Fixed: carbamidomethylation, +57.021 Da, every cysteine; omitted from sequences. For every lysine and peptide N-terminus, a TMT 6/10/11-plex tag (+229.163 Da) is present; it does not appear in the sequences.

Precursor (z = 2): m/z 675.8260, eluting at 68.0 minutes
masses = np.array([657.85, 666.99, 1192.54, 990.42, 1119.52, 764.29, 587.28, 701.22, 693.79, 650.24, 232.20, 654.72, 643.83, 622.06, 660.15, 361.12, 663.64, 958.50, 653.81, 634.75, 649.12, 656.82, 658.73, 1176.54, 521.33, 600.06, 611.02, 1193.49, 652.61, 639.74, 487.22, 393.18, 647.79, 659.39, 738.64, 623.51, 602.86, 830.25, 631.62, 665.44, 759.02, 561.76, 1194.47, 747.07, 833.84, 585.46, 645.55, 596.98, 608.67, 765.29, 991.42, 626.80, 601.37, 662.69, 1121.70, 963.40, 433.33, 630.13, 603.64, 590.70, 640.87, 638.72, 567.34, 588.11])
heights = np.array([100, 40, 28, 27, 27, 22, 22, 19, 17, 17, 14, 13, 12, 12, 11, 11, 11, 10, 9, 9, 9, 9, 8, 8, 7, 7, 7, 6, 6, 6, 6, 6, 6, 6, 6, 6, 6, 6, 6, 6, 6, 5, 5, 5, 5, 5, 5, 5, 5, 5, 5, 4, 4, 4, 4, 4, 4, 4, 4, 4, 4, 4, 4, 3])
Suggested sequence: YQENPEEGR
Est. probability: 0.99
Theoretical neutral mass: 1349.6414 Da | Precursor error: -3.0 ppm | Share of listed intensity explained: 37% | Source protein: Flavin-containing monooxygenase (Fmo5, A6K3B5)
What each peak is: [(232.20, "y2"), (361.12, "y3"), (393.18, "b1"), (521.33, "b2"), (587.28, "y5"), (588.11, "y5 13C"), (650.24, "b3"), (666.99, "precursor-H2O²⁺"), (701.22, "y6"), (764.29, "b4"), (765.29, "b4 13C"), (830.25, "y7"), (958.50, "y8"), (990.42, "b6"), (991.42, "b6 13C"), (1119.52, "b7"), (1176.54, "b8")]

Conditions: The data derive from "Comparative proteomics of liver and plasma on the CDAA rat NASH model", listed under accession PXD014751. Biological source: Rattus norvegicus. The sample: strain: Han Wistar (RjHan:WI); time: 12 weeks on diet; diet: CDAA and CSAA animals mixed in one TMT plex. enzyme=trypsin. Precursors were fragmented using CID; instrument: Orbitrap Fusion Lumos. Low-resolution MS/MS; allow 0.5 m/z on fragment masses.